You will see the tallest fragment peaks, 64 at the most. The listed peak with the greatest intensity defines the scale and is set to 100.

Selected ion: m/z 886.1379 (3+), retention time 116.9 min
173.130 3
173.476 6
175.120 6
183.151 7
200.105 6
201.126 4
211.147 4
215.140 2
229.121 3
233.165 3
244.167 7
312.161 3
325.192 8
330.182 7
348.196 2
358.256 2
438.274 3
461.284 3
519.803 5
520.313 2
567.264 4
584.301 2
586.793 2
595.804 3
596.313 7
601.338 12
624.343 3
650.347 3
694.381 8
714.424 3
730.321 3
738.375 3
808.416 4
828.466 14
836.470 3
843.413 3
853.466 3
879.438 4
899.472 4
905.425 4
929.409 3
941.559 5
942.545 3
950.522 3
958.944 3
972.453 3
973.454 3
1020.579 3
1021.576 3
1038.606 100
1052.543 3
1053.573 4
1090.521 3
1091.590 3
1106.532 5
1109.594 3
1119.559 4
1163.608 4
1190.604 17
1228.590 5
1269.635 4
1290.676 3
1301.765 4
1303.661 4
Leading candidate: LSFLYLDH[Oxidation]NALESVPLNLPESLR
Confidence: likely, 70%
Lower-ranked matches: none close
Precursor neutral mass: 2655.392 Da
Interpreted peaks: 175.120 y1; 601.338 y5; 714.424 y6; 828.466 y7; 941.559 y8; 1038.606 y9; 519.803 y9++; 201.126 b2; 348.196 b3; 461.284 b4; 624.343 b5; 1119.559 b9; 1190.604 b10; 595.804 b10++; 1303.661 b11; 584.301 y5-NH3; 1020.579 y9-H2O; 1021.576 y9-NH3; 330.182 b3-H2O; 586.793 b10-H2O++; 173.130 a2; 183.151 internal-PL-CO; 211.147 internal-PL; 229.121 internal-LD; 325.192 internal-PLN; 438.274 internal-PLNL

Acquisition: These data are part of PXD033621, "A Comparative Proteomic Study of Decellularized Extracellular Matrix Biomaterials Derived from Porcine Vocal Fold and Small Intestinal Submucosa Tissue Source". The sample derives from Sus scrofa. Sample conditions: material: small intestinal submucosa; treatment: decellularized (commercial). Digestion of the proteins employed trypsin. MS instrument: Orbitrap Fusion.